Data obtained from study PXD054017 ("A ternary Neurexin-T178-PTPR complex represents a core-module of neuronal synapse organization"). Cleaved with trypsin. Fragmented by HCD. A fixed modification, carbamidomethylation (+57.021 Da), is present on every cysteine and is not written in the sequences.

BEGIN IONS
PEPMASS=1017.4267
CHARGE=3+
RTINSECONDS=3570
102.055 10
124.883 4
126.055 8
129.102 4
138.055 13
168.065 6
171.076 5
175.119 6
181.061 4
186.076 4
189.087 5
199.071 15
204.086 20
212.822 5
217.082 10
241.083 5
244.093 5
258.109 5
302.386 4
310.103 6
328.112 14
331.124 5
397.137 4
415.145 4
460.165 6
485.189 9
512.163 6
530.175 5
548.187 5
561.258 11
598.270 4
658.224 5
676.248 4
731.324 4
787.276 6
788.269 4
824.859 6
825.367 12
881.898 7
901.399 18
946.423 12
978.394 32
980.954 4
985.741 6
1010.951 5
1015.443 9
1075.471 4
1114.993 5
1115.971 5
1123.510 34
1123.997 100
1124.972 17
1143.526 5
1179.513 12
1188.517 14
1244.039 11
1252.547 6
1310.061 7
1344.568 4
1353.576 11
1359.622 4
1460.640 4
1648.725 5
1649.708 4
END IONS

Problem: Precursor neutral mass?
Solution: Result 3049.258 Da; calc: (m/z − 1.00728) × 3.

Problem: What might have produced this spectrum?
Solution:
1. ESESDQEPEEEIGMTSEKNPQDEQER, probability 0.99

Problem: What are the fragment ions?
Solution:
- y1+, 175.119
- y4+, 561.258
- y7+, 901.399
- y8+, 1015.443
- y9+, 1143.526
- y11+, 1359.622
- y12+, 1460.640
- y14+, 1648.725
- y14++, 824.859
- y19++, 1123.510
- b2+, 217.082
- b5+, 548.187
- b6+, 676.248
- b19++, 1075.471
- b20++, 1123.997
- b23++, 1310.061
- y23-NH3++, 1344.568
- b2-H2O+, 199.071
- b3-H2O+, 328.112
- b4-H2O+, 415.145
- b5-H2O+, 530.175
- b6-H2O+, 658.224
- b7-H2O+, 787.276
- b7-NH3+, 788.269
- b20-H2O++, 1114.993
- b21-NH3++, 1179.513
- a1+, 102.055
- a2+, 189.087
- internal DQ, 244.093
- internal QE, 258.109
- internal SDQ, 331.124
- internal ESDQ, 460.165
- internal EPEE, 485.189
- internal PEEEI, 598.270
- y14+ isotope, 1649.708

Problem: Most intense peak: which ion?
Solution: mz=1123.997; ion=b20++; description=the first 20 residues (ESESDQEPEEEIGMTSEKNP), charge 2+

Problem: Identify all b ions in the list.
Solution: b2, b5, b6, b19, b20 and b23.